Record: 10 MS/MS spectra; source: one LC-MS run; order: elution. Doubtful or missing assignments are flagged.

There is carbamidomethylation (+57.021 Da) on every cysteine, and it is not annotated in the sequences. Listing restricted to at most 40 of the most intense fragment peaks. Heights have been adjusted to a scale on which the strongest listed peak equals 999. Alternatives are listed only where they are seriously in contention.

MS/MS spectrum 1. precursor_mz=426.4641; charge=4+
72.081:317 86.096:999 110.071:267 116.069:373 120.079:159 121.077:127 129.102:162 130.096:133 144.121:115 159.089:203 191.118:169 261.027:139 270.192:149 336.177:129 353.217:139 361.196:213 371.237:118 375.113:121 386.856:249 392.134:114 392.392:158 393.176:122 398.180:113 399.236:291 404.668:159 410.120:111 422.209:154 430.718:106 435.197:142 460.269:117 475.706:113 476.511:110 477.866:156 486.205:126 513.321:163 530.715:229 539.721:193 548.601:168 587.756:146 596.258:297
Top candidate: RLEILEQEHGVWR with a calcium ion in place of two protons (+37.947 Da); the site is not settled
Match confidence: fairly high
Peak assignments: 72.081 -> imm. V, 86.096 -> imm. L/I, 110.071 -> imm. H, 159.089 -> imm. W, 191.118 -> b3-H2O 2+, 270.192 -> b2, 361.196 -> y2, 371.237 -> a3, 399.236 -> b3, 422.209 -> parent-NH3 4+, 460.269 -> y3, 530.715 -> y8-H2O 2+, 539.721 -> y8 2+, 587.756 -> y9-NH3 2+, 596.258 -> y9 2+

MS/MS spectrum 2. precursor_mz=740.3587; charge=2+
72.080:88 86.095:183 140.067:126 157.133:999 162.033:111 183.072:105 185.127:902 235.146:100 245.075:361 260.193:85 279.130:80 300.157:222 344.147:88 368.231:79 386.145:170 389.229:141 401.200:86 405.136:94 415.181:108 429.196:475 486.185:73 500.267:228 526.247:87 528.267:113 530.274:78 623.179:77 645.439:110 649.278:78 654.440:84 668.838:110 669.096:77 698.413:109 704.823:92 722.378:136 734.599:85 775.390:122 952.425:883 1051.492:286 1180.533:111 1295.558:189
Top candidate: ALDEVN(deam)DGFEELK
Match confidence: fairly high
Backbone bonds with an ion: 7 of 12
Peak assignments: 72.080 -> imm. V, 86.095 -> imm. L/I, 157.133 -> a2, 185.127 -> b2, 245.075 -> DE internal, 260.193 -> y2, 300.157 -> b3, 344.147 -> DEV internal, 401.200 -> a4, 429.196 -> b4, 500.267 -> y4-H2O, 526.247 -> y9 2+, 528.267 -> b5, 704.823 -> y12 2+, 722.378 -> y6, 952.425 -> y8, 1051.492 -> y9, 1180.533 -> y10, 1295.558 -> y11

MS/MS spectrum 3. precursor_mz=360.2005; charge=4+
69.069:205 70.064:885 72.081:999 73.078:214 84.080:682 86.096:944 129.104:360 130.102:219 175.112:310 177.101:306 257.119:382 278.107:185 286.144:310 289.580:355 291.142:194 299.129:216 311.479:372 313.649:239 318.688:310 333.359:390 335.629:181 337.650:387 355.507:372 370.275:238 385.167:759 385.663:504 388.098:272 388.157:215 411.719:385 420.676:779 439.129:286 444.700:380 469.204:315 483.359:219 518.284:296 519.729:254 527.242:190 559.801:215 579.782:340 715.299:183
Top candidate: no confident match

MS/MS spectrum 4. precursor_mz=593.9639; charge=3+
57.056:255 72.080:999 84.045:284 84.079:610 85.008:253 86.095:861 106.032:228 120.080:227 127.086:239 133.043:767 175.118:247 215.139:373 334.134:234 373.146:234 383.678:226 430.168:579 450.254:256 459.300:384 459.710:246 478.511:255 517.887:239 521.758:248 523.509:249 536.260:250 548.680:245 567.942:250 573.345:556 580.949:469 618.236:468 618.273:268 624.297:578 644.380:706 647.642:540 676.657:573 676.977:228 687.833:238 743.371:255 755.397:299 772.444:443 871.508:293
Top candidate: EFGGGMGLCVQANLK(carb)R
Match confidence: low
Peak assignments: 72.080 -> imm. V, 84.045 -> imm. E-H2O, 86.095 -> imm. L/I, 120.080 -> imm. F, 133.043 -> imm. C(cam), 175.118 -> y1, 334.134 -> b3, 373.146 -> b4-H2O, 430.168 -> b5-H2O, 459.300 -> y3, 573.345 -> y4, 618.236 -> b7-H2O, 644.380 -> y5, 772.444 -> y6, 871.508 -> y7

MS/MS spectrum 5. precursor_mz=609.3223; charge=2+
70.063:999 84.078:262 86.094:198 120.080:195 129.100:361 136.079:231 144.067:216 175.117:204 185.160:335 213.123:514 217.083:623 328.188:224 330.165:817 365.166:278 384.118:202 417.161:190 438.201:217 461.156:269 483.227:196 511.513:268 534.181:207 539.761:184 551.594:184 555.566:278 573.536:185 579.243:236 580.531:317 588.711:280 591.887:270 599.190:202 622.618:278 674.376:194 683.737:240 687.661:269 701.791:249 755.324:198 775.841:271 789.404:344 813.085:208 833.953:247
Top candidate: SELVDGIDTLR
Match confidence: high
Backbone bonds with an ion: 5 of 10
Peak assignments: 86.094 -> imm. L/I, 175.117 -> y1, 217.083 -> b2, 330.165 -> b3, 674.376 -> y6, 789.404 -> y7

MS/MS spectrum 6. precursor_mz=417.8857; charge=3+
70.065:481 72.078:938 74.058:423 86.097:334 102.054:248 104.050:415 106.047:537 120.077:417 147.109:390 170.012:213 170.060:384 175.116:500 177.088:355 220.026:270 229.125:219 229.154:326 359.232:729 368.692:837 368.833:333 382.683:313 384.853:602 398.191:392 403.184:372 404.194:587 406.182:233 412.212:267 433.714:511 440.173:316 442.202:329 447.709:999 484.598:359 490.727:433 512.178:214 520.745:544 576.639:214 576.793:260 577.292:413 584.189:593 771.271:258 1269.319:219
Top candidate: no reliable match

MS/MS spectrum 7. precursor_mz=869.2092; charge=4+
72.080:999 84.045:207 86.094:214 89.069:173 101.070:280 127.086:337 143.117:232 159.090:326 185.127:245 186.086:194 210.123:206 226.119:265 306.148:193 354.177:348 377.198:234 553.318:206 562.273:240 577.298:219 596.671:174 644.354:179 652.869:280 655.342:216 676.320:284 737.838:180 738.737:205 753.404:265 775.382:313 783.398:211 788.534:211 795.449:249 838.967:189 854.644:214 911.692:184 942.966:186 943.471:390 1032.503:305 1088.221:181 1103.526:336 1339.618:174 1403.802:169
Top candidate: VAGENAIPRPVTVVWPQQSGK(carb)IAQEVNNAMAR
Match confidence: very low
Peak assignments: 72.080 -> imm. V, 84.045 -> imm. E-H2O, 86.094 -> imm. L/I, 101.070 -> imm. Q, 143.117 -> a2, 159.090 -> imm. W, 185.127 -> AI internal, 186.086 -> NA internal, 210.123 -> b3-H2O, 226.119 -> PQ internal, 354.177 -> PQQ internal, 377.198 -> y3, 562.273 -> y5, 644.354 -> b13-NH3 2+, 652.869 -> b13 2+, 655.342 -> b7, 676.320 -> y6, 753.404 -> b21 3+, 775.382 -> y7, 795.449 -> b15 2+, 942.966 -> y17 2+, 943.471 -> y17 2+ 13C, 1032.503 -> y9, 1103.526 -> y10, 1403.802 -> b14

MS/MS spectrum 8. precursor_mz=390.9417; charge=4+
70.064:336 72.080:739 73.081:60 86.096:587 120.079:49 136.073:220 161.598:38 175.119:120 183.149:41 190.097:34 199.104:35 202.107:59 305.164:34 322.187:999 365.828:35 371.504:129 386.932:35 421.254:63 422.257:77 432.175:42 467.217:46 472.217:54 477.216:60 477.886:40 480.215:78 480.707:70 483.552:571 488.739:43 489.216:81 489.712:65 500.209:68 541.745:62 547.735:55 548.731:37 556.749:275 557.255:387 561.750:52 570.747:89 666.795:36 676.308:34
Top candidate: none found

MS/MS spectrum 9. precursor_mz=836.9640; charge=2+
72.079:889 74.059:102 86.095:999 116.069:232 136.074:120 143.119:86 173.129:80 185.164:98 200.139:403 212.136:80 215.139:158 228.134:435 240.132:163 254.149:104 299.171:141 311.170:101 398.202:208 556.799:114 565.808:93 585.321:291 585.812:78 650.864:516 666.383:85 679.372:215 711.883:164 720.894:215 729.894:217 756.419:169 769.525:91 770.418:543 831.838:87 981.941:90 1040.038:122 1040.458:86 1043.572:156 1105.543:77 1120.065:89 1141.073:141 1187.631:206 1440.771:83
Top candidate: LPIQDVYTISGIGTVP
Match confidence: medium
Runners-up: IPIQDVYTISGIGTVP [very low]
Peak assignments, assuming the first: 72.079 -> imm. V, 74.059 -> imm. T, 86.095 -> imm. L/I, 116.069 -> y1, 136.074 -> imm. Y, 215.139 -> y2, 228.134 -> GIG internal, 666.383 -> b6, 1043.572 -> b9, 1187.631 -> b11, 1440.771 -> b14-H2O

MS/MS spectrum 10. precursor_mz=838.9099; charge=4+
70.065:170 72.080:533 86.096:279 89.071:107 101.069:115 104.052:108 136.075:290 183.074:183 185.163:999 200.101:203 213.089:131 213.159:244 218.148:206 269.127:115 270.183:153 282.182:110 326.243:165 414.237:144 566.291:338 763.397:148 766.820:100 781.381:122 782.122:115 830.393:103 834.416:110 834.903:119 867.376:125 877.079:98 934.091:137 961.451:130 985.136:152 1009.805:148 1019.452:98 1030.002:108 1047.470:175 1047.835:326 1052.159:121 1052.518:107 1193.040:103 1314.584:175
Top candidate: VILGTAAVENPDIVAELAEDYPDGVMVSLDAK and a calcium ion in place of two protons (+37.947 Da), position not fixed by the fragments
Match confidence: low
Peak assignments: 70.065 -> imm. P, 72.080 -> imm. V, 86.096 -> imm. L/I, 104.052 -> imm. M, 136.075 -> imm. Y, 185.163 -> a2, 213.089 -> PD internal, 213.159 -> b2, 218.148 -> y2, 326.243 -> b3, 566.291 -> y11 2+, 763.397 -> y7, 1193.040 -> y22 2+, 1314.584 -> y24 2+

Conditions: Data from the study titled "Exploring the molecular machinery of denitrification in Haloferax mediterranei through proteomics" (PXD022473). The origin of the sample is Haloferax mediterranei ATCC 33500. Membrane pellet solubilised with Triton X-100, enriched by DEAE-Sepharose then Q-Sepharose; TCA precipitation, reduction, alkylation, trypsin in-solution digestion, C18 desalting; Agilent 1290 LC with AdvanceBio peptide mapping column, 6550 QTOF, positive ESI, Auto MS/MS top 20. The protease here was trypsin. Ions fragmented via CID.